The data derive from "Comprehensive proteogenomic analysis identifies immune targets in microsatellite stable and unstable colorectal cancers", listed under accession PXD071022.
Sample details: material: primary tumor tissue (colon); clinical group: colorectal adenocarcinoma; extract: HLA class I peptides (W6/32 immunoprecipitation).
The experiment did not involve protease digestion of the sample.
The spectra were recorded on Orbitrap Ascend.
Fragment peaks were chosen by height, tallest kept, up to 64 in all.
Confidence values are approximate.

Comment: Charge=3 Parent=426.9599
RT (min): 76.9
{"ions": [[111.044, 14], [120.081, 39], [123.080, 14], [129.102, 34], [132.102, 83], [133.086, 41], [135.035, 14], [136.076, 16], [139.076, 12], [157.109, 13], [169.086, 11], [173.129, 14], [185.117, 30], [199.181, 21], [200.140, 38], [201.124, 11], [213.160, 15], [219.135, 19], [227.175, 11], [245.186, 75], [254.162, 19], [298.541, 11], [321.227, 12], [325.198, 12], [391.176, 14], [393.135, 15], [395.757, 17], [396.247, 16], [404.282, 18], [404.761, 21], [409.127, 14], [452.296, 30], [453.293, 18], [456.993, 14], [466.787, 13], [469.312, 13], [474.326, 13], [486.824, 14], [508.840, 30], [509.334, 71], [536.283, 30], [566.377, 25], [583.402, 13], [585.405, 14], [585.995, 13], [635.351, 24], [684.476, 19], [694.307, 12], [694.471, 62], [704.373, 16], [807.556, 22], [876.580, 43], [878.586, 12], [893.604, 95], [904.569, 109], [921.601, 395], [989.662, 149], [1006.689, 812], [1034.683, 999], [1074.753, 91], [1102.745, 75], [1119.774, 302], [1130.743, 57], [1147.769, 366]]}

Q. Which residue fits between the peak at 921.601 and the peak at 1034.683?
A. The spacing comes out at 113.082. That corresponds to leucine or isoleucine (L/I), residue mass 113.084.

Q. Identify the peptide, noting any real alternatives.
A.
1) RPAKLKNLILL | 99%

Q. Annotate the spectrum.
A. y1 at 132.102, y2 at 245.186, b2 at 254.162, b3 at 325.198, b4 at 453.293, b5 at 566.377, b6 at 694.471, b7^2+ at 404.761, b8 at 921.601, b9 at 1034.683, b10 at 1147.769, y2-H2O at 227.175, b7-H2O^2+ at 395.757, b7-NH3^2+ at 396.247, b8-NH3 at 904.569, b8-H2O^2+ at 452.296, b9-H2O^2+ at 508.840, b9-NH3^2+ at 509.334, b10-NH3 at 1130.743, a8 at 893.604, a9 at 1006.689, a10 at 1119.774, internal-AK at 200.140, internal-LKNL at 469.312

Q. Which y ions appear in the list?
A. y1 and y2.